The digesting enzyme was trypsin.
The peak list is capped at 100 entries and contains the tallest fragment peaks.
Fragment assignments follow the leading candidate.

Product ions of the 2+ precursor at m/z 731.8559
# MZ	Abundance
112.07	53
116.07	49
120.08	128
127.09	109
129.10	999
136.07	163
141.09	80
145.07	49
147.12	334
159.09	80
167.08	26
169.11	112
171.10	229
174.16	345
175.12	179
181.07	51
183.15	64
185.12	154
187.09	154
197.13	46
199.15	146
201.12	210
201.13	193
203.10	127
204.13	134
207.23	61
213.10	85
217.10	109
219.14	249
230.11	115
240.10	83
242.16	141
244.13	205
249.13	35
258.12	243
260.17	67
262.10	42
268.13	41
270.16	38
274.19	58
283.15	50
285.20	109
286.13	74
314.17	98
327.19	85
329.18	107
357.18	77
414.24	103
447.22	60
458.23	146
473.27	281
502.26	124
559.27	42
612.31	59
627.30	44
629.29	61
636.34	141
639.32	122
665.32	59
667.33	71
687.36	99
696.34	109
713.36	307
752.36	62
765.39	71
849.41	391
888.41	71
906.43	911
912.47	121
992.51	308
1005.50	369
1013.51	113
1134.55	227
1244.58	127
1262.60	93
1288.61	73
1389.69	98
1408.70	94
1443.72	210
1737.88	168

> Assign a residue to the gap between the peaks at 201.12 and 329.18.
Measured gap 128.06 versus residue mass 128.06: a match to glutamine (Q).

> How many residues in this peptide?
Number of residues: 13.

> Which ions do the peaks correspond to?
y1 at 175.12 | y4 at 502.26 | y5 at 665.32 | y6 at 752.36 | y7 at 849.41 | y8 at 906.43 | y9 at 1005.50 | y10 at 1134.55 | y11 at 1262.60 | b2 at 201.12 | b3 at 329.18 | b4 at 458.23 | b12 at 1288.61 | y8-H2O at 888.41 | y10-NH3++ at 559.27 | y11-H2O at 1244.58 | int QEV at 357.18 | imm Y at 136.07

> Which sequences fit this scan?
SIQEVGPSYPTER
Certainty: very likely, 90%

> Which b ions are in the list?
b2, b3, b4 and b12.

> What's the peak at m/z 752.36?
The ion y6 gives the peak at m/z 752.36; it corresponds to the last 6 residues (SYPTER), charge 1+.

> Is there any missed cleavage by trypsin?
No missed sites.

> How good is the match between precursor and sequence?
The deviation from the calculated m/z of 731.8623 is -8.7 ppm.